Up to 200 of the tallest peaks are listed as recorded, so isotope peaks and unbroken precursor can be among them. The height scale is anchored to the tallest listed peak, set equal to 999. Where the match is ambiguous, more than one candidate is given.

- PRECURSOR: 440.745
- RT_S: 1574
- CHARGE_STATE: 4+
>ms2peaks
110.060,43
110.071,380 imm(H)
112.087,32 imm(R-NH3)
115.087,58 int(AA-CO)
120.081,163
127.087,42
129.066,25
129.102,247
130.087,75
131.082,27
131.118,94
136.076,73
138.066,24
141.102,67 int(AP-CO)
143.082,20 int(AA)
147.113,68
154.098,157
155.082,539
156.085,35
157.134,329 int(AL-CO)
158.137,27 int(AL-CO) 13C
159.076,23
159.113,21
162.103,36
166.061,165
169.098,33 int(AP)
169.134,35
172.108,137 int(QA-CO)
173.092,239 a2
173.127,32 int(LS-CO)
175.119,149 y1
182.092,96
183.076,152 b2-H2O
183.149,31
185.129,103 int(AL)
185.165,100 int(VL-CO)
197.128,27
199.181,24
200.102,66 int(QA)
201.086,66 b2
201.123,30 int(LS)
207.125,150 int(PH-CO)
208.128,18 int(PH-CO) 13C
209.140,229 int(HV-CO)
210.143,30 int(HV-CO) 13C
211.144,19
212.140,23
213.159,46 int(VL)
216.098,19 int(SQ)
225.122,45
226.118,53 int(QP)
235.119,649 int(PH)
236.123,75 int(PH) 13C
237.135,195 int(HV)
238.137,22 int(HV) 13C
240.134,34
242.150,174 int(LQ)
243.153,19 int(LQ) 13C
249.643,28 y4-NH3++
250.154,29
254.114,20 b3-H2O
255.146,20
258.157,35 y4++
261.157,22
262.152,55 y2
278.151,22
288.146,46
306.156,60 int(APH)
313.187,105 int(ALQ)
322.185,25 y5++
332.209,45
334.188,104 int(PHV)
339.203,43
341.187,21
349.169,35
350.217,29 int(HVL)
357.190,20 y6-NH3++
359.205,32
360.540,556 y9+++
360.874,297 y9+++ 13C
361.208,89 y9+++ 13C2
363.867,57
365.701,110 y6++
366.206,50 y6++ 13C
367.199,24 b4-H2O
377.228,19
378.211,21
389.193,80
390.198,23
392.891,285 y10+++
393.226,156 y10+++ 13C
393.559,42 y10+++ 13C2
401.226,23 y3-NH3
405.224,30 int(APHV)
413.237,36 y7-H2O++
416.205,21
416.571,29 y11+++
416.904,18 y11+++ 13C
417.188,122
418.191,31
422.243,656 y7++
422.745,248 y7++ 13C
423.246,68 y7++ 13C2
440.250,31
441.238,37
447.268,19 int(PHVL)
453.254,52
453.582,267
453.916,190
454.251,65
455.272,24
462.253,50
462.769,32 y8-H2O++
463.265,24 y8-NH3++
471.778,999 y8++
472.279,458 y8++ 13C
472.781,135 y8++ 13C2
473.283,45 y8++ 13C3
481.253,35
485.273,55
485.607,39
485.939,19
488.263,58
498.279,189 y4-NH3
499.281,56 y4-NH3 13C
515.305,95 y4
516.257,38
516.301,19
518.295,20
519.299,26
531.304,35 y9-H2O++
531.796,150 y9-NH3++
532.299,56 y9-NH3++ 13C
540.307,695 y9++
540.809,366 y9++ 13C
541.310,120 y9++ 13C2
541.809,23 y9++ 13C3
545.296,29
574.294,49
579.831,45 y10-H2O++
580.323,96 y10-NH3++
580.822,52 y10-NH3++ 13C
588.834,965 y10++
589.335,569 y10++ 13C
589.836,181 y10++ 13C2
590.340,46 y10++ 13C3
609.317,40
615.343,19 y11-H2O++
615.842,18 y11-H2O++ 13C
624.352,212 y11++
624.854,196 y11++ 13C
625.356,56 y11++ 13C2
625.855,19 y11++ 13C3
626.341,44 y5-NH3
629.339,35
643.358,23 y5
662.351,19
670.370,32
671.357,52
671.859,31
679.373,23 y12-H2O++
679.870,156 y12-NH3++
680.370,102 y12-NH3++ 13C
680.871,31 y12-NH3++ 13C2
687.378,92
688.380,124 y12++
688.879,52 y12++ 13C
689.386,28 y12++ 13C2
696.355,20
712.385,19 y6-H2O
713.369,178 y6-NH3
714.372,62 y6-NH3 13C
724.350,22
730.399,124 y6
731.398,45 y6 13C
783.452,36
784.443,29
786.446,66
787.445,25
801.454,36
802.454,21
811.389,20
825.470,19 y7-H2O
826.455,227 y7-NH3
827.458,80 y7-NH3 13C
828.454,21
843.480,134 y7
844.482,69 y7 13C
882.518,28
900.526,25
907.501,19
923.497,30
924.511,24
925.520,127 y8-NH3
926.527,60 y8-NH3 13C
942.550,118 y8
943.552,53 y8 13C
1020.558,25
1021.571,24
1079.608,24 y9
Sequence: EAALQAPHVLSQPRSR
Est. probability: 99%
Other candidates: none close
Calculated monoisotopic mass: 1758.9489 Da | Cleavages seen: 12 of 15 | Neutral mass: 1758.951 Da

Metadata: The sample: run type: standard. Which fragmentation method? HCD. The sample consists of synthetic peptides.